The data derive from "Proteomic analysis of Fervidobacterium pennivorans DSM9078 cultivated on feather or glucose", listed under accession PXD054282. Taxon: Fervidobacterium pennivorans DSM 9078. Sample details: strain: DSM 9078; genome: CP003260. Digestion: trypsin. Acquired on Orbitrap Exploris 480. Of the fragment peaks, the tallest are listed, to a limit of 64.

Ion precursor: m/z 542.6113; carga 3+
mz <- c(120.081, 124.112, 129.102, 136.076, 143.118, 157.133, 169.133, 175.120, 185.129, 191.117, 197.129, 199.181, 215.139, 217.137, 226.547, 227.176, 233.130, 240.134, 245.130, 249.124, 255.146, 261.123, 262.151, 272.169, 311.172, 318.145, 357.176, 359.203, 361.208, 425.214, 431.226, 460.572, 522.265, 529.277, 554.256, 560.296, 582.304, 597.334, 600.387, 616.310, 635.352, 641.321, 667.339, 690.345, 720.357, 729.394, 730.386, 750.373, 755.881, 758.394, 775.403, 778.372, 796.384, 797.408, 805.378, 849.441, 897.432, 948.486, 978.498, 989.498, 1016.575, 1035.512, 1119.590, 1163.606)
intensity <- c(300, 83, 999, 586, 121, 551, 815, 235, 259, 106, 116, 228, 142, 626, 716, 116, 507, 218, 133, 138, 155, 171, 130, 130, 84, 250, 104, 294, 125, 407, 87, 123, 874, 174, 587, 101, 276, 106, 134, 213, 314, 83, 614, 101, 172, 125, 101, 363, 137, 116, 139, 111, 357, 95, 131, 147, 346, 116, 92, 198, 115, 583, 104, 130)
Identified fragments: 175.120 = y1; 262.151 = y2; 425.214 = y3; 554.256 = y4; 667.339 = y5; 796.384 = y6; 897.432 = y7; 616.310 = b6; 729.394 = b7; 778.372 = y6-H2O; 357.176 = EAGV internal; 136.076 = immonium Y
Candidate: MKEAGVLTELEYSR
Posterior probability: 99%
Alternative assignments: none in contention
Elemental formula: C70H116N18O24S; Calculated monoisotopic mass: 1624.8131 Da; Precursor error: -0.6 ppm; Explained intensity: 23%; Protein's organism: Fervidobacterium pennivorans; Neutral mass: 1624.812 Da
Probable second peptide in the scan: LAFEKGEVDIYSPR [z=3] - 185.129 = b2; 272.169 = y2; 359.203 = y3; 522.265 = y4; 635.352 = y5; 750.373 = y6; 775.403 = b7; 849.441 = y7; 989.498 = b9; 1035.512 = y9; 1163.606 = y10